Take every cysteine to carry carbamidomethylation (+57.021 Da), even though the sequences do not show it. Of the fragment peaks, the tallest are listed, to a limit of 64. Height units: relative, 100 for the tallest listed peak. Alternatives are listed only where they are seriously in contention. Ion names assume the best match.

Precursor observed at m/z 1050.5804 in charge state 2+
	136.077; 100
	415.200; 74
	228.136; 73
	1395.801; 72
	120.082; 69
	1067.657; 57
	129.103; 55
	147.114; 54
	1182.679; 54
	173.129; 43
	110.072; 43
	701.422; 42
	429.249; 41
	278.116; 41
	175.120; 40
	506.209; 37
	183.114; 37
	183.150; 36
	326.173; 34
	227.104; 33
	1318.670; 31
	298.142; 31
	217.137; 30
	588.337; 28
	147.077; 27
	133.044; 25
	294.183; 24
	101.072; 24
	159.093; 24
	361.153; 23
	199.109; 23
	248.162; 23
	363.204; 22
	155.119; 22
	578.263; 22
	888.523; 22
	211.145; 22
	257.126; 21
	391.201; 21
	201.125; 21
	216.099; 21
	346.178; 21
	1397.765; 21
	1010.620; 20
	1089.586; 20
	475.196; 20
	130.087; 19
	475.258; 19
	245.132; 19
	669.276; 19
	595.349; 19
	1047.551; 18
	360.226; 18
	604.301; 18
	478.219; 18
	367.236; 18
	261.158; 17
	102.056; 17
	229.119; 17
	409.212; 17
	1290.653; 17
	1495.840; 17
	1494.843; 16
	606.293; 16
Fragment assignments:
147.11 → y1 +K
360.23 → y3 +NV
475.26 → y4 +D
588.34 → y5 +L
701.42 → y6 +I
1010.62 → y9 +PLV
1067.66 → y10 +G
1182.68 → y11 +N[Deamidated]
1395.80 → y14 +GGV
1494.84 → y15 +V
228.14 → b2 +IN
391.20 → b3 +Y
606.29 → b5 +NT
129.10 → y1-H2O
130.09 → y1-NH3
363.20 → a3
367.24 → int GPLV
136.08 → immonium Y
1495.84 → y15 M+1
Candidate sequences: {"INYNTVGGVN[Deamidated]GPLVILDNVK": 0.99}
PTMs: deamidation on N10 | Formula: C94H154N24O30 | Calculated mass: 2099.1263 Da | Bonds covered: 12 of 19 | From protein: V-type proton ATPase subunit B (VMA2, Q59PT0) | Species: Candida albicans | Neutral mass: 2099.146 Da | Residues the ladder does not order: I1-N2, N4-T5, G7-V9, P12-V14, N18-V19

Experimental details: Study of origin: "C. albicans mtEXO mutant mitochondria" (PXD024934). Origin (species): Candida albicans. Proteolysis: trypsin. The measurements used LTQ Orbitrap Elite as the mass spectrometer and HCD for fragmentation.